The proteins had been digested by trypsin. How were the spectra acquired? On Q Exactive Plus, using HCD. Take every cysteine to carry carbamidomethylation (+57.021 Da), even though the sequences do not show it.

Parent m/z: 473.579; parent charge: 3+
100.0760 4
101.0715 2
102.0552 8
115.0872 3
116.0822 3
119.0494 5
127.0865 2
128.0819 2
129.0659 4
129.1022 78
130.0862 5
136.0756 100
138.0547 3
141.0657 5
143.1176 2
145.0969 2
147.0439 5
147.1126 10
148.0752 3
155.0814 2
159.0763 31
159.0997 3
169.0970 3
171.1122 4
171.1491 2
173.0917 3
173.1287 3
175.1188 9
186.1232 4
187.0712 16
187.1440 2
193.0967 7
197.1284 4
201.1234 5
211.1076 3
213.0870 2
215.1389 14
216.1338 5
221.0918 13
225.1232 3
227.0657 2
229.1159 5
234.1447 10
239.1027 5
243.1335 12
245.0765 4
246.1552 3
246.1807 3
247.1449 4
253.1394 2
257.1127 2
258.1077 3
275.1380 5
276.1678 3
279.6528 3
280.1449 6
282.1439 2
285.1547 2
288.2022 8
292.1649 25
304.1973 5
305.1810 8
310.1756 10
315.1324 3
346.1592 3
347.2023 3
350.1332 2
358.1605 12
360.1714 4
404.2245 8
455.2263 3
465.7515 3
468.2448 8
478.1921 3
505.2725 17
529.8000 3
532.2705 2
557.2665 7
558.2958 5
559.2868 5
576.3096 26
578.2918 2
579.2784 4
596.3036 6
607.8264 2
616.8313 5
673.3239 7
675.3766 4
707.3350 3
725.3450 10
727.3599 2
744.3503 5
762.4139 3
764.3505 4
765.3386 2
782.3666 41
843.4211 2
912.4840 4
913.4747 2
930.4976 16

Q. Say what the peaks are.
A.
mz,ion
175.1188,y(1)
276.1678,y(2)
404.2245,y(3)
505.2725,y(4)
253.1394,y(4)++
576.3096,y(5)
675.3766,y(6)
762.4139,y(7)
930.4976,y(9)
465.7515,y(9)++
529.8000,y(10)++
616.8313,y(12)++
187.0712,b(2)
744.3503,b(8)
843.4211,b(9)
558.2958,y(5)-H2O
559.2868,y(5)-NH3
279.6528,y(5)-H2O++
280.1449,y(5)-NH3++
912.4840,y(9)-H2O
913.4747,y(9)-NH3
607.8264,y(12)-H2O++
159.0763,a(2)
101.0715,imm Q

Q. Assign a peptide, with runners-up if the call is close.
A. DASSKPASVATQTR
Confidence: 0.99
Also possible: none

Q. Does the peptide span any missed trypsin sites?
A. No missed sites.

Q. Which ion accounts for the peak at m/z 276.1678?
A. The signal at m/z 276.1678 is annotated y(2): the last 2 residues (TR), charge 1+.

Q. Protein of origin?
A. Splicing factor 3A subunit 1 (AXG93_4542s1050, A0A176W0I9), residues 43 to 56.

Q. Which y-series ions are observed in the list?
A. y1, y2, y3, y4, y5, y6, y7, y9, y10 and y12.